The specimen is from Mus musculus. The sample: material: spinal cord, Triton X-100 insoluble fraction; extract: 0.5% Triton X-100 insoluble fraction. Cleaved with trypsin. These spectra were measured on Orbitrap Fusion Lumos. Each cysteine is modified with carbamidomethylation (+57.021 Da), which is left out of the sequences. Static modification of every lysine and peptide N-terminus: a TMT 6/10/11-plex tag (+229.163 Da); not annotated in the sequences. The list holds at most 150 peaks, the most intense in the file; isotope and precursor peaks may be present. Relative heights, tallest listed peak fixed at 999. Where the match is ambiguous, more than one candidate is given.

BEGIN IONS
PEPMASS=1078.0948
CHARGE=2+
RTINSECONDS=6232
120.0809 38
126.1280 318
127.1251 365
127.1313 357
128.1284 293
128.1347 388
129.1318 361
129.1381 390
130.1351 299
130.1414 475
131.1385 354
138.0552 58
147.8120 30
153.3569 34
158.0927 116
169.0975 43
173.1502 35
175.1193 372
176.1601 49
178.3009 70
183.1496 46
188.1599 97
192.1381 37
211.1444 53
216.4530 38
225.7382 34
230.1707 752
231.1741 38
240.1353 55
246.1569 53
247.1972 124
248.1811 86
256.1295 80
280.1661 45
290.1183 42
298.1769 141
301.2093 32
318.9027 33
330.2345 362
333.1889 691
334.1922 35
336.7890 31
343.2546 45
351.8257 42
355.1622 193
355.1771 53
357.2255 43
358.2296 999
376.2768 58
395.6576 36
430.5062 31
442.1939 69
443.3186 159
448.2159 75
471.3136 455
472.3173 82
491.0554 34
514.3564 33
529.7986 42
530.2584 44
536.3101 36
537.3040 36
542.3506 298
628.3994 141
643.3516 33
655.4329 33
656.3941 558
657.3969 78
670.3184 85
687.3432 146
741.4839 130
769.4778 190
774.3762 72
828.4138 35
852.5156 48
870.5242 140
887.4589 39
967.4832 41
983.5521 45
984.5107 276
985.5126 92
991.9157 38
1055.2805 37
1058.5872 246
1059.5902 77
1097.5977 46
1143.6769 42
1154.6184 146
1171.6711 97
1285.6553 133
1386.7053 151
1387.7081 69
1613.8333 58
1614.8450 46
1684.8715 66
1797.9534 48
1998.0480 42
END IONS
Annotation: 126.1280 = reporter, 127.1251 = reporter, 127.1313 = reporter, 128.1284 = reporter, 128.1347 = reporter, 129.1318 = reporter, 129.1381 = reporter, 130.1351 = reporter, 130.1414 = reporter, 131.1385 = reporter, 158.0927 = y1-NH3, 169.0975 = internal-PA, 175.1193 = y1, 183.1496 = internal-LP-CO, 211.1444 = internal-LP, 230.1707 = whole tag, 231.1741 = whole tag isotope, 240.1353 = internal-PAA, 246.1569 = y2, 256.1295 = internal-SPA, 280.1661 = internal-PLS-H2O, 290.1183 = internal-TMG, 298.1769 = internal-PLS, 330.2345 = a1, 333.1889 = y3, 334.1922 = y3 isotope, 355.1622 = internal-PAAD, 358.2296 = b1, 442.1939 = internal-PAADS, 443.3186 = a2, 448.2159 = y4, 471.3136 = b2, 472.3173 = b2 isotope, 514.3564 = a3, 537.3040 = internal-PLSPAA, 542.3506 = b3, 628.3994 = a4, 656.3941 = b4, 657.3969 = b4 isotope, 670.3184 = y7-NH3, 687.3432 = y7, 741.4839 = a5, 769.4778 = b5, 774.3762 = y8, 852.5156 = b6-H2O, 870.5242 = b6, 887.4589 = y9, 967.4832 = y10-NH3, 983.5521 = b7-H2O, 984.5107 = y10, 985.5126 = y10 isotope, 1058.5872 = b8, 1059.5902 = b8 isotope, 1097.5977 = y11, 1143.6769 = a9, 1154.6184 = y12, 1171.6711 = b9, 1285.6553 = y13, 1386.7053 = y14, 1387.7081 = y14 isotope, 1613.8333 = y16, 1614.8450 = y16 isotope, 1684.8715 = y17, 1797.9534 = y18
Suggested sequence: QLANITMGLPLSPAADSAR, 0.99
Theoretical neutral mass: 2154.1670 Da | Share of listed intensity explained: 89% | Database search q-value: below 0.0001 | Protein match: WD repeat-containing protein 7 (Wdr7, Q920I9) | Location: 1234-1252 | Taxon: Mus musculus | Order not fixed by the main ion series: P13-A15